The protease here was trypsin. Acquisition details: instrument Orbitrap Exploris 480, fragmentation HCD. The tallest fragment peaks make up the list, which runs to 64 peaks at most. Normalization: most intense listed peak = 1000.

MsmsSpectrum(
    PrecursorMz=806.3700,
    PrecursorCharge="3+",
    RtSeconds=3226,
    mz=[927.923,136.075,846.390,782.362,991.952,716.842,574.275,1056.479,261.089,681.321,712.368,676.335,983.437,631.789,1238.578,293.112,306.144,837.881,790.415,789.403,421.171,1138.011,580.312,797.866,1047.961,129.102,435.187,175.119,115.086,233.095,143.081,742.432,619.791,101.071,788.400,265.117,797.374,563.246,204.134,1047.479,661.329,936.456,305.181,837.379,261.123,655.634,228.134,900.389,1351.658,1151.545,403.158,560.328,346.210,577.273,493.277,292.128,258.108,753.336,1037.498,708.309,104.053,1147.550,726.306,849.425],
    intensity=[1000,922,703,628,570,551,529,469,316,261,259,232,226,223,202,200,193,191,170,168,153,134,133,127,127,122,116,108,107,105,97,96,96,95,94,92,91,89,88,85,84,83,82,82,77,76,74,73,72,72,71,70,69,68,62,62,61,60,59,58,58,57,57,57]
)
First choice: AAYEQYQMAVDGAQSEDRASAR (good)
PTMs: none | Theoretical neutral mass: 2416.0714 Da | Matched intensity: 70% | Bond coverage: 12 of 21 | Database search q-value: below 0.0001 | Measured neutral mass: 2416.088 Da
Matched peaks:
  175.12 y1
  560.33 y5
  1147.55 y11
  574.28 y11++
  631.79 y12++
  681.32 y13++
  716.84 y14++
  782.36 y15++
  846.39 y16++
  927.92 y17++
  991.95 y18++
  1056.48 y19++
  1138.01 y20++
  143.08 b2
  306.14 b3
  435.19 b4
  563.25 b5
  726.31 b6
  837.38 y16-H2O++
  837.88 y16-NH3++
  983.44 y18-NH3++
  1047.96 y19-NH3++
  115.09 a2
  258.11 int(EQ)
  265.12 int(YE-CO)
  292.13 int(QY)
  293.11 int(YE)
  403.16 int(YEQ-H2O)
  421.17 int(YEQ)
  101.07 Q immonium
  104.05 M immonium
  136.08 Y immonium